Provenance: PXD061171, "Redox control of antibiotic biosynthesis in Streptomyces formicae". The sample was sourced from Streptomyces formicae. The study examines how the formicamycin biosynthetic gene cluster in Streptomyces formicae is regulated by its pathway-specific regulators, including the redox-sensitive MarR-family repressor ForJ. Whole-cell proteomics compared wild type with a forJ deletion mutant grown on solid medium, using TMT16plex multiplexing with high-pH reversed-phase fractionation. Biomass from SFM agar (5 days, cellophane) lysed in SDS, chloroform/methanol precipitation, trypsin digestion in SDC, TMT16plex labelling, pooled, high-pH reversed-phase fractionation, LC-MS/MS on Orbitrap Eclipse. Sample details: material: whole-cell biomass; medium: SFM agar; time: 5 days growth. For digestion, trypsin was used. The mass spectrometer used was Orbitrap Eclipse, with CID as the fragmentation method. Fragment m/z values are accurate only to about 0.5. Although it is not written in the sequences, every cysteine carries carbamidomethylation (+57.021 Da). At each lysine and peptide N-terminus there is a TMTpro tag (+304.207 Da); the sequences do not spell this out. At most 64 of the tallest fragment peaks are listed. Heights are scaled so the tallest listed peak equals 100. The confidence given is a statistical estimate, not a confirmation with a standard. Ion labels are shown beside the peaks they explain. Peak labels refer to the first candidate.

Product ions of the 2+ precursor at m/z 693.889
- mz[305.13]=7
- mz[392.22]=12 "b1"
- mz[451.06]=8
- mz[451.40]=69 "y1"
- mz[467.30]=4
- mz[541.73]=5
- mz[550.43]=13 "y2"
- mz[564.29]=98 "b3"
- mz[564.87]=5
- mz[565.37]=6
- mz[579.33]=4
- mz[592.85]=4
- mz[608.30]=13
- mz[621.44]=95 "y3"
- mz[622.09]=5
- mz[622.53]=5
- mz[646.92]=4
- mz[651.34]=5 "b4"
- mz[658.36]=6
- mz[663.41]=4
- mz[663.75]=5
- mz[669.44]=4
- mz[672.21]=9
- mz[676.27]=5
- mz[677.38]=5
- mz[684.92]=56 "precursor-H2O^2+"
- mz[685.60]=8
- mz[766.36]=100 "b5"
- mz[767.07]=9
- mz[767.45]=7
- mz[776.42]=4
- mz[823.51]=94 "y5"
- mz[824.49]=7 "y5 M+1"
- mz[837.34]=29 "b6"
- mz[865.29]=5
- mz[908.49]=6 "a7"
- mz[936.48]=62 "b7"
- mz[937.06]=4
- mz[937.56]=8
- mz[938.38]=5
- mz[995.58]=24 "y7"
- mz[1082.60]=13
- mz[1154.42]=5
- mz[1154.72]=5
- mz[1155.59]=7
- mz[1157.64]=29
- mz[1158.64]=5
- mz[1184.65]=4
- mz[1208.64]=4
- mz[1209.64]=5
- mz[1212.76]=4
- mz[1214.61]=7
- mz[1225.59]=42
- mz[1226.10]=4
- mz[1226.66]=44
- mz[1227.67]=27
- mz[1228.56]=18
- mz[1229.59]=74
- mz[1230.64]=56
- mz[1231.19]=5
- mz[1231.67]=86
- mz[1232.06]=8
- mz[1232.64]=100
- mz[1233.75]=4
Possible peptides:
- SGDSDAVK	very high
Mods: only the fixed ones | Molecular formula: C46[13C]14H101N11[15N]4O21 | Calculated mass: 1385.7648 Da | Share of listed intensity explained: 48% | Bonds covered: 6 of 7 | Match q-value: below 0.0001 | From protein: Ring canal kelch-like protein (KY5_0169, A0A291Q108) | Order taken from the database: G2-D3